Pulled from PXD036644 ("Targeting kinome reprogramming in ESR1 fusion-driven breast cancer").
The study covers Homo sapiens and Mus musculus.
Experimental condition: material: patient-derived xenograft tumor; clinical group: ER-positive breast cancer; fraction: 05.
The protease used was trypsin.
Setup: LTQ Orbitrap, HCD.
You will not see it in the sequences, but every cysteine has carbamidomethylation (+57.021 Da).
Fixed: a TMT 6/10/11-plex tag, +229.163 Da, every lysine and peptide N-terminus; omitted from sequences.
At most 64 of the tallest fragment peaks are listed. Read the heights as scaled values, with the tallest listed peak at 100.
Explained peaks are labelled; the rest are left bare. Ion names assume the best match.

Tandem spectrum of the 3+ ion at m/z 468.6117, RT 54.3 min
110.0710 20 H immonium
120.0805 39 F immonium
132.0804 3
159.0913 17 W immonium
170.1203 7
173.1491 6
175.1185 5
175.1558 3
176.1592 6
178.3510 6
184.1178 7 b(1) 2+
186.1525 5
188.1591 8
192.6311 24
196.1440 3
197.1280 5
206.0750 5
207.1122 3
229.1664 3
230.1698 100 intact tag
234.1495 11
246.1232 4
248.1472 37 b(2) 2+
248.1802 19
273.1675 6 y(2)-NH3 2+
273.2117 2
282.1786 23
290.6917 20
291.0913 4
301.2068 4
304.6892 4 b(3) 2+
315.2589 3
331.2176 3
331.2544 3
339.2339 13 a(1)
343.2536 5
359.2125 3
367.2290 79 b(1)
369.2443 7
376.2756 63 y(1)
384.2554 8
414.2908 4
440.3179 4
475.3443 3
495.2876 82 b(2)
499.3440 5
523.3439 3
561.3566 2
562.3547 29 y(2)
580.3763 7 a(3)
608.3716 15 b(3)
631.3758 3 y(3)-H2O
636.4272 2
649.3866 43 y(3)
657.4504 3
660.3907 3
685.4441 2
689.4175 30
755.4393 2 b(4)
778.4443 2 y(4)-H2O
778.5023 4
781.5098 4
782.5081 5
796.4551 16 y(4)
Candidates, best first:
#1 HQIFSWK, 0.99
Modified residues: only the fixed ones | Formula: C62[13C]8H104N14[15N]2O14 | Precursor error: +0.4 ppm | Explained intensity: 67% | Bonds covered: 6 of 6 | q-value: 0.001 | Source protein: Probable ATP-dependent RNA helicase DDX60 (DDX60, Q8IY21) | Location: 196-202 | Observed mass: 1402.813 Da | Order not shown by the fragments: none